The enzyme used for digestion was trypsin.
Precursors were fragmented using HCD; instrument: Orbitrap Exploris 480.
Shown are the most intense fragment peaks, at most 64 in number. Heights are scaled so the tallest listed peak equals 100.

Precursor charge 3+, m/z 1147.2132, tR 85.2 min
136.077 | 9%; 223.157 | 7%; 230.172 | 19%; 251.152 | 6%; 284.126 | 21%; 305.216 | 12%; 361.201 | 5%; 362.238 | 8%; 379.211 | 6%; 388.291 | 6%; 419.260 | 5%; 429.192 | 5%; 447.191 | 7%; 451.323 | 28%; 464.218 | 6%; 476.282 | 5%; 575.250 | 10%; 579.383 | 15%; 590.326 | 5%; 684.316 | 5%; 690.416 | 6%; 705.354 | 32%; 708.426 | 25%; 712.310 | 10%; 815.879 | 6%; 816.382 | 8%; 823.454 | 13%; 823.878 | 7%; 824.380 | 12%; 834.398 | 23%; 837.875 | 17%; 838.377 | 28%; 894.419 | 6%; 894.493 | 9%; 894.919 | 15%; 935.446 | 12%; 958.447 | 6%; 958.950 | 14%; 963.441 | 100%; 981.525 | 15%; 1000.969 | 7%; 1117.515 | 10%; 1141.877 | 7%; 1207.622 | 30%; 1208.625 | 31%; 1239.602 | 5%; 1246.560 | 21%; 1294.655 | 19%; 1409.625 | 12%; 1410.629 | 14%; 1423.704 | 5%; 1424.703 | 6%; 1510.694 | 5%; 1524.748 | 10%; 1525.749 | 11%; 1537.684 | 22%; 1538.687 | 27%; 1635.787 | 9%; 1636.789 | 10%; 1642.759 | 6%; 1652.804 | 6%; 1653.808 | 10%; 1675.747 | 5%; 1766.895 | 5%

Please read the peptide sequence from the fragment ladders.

With m/z 1147.2132 and charge 3+, the precursor has a neutral mass of 3438.618 Da.

y fragments, read from the C-terminus, starting with one water and one proton (19.018):
y1 451.323: +432.305 = K(+304.21)
y2 579.383: +128.060 = Q
y3 708.426: +129.043 = E
y4 823.454: +115.028 = D
y5 894.493: +71.039 = A
y6 981.525: +87.032 = S
y8 1207.622: +226.097 = maybe E + P; order not shown
y9 1294.655: +87.033 = S
y10 1423.704: +129.049 = E
y11 1524.748: +101.044 = T
y12 1652.804: +128.056 = Q
From the last y ion to the intact peptide (MH+): 1786.82 = an unresolved gap

b series from the N-terminal end, starting value H+ (1.007):
b1 362.238: +361.231 = G with the terminal +304.21
b2 419.260: +57.022 = G
b3 476.282: +57.022 = G
b ion 590.326: +114.044 = a mass that would fit N, or G + G
b ion 705.354: +115.028 = D
b ion 834.398: +129.044 = E
b ion 963.441: +129.043 = E
b ion 1117.515: +154.074 = maybe G + P; order not shown
b ion 1246.560: +129.045 = E
b ion 1409.625: +163.065 = Y
b ion 1537.684: +128.059 = Q

Given the precursor mass, the b ion at 1537.684 and the y ion at 1652.804 break bonds that are 250.14 apart: maybe H + L/I; order not shown

Putting the steps together: [TMTpro]-GGG[114.044]DEE[154.074]EYQ[250.14]QTES[226.097]SADEQK[TMTpro]. This is not a full sequence.

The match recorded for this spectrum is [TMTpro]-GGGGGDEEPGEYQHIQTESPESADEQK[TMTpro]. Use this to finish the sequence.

The gap of 114.044 is GG, calculated 114.043.
The gap of 154.074 is PG, calculated 154.074.
The gap of 250.14 is HI, calculated 250.143.
The gap of 226.097 is PE, calculated 226.095.
Its calculated mass is 3438.594 Da, and the precursor gives 3438.618.

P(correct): 99%
Annotation: {"136.077": "immonium Y", "223.157": "internal HI-CO", "251.152": "internal HI", "284.126": "internal EPG", "305.216": "tag ion", "362.238": "b1", "379.211": "internal QHI", "419.260": "b2", "429.192": "internal YQH", "447.191": "internal PGEY", "451.323": "y1", "476.282": "b3", "575.250": "internal PGEYQ", "579.383": "y2", "590.326": "b5", "690.416": "y3-H2O", "705.354": "b6", "708.426": "y3", "712.310": "internal PGEYQH", "816.382": "b7-H2O", "823.454": "y4", "834.398": "b7", "837.875": "b14²⁺", "838.377": "b14²⁺+i", "894.419": "b15²⁺", "894.493": "y5", "935.446": "a8", "958.447": "b16²⁺", "963.441": "b8", "981.525": "y6", "1117.515": "b10", "1207.622": "y8", "1208.625": "y8+i", "1246.560": "b11", "1294.655": "y9", "1409.625": "b12", "1410.629": "b12+i", "1423.704": "y10", "1424.703": "y10+i", "1524.748": "y11", "1525.749": "y11+i", "1537.684": "b13", "1538.687": "b13+i", "1635.787": "y12-NH3", "1636.789": "y12-NH3+i", "1652.804": "y12", "1653.808": "y12+i"}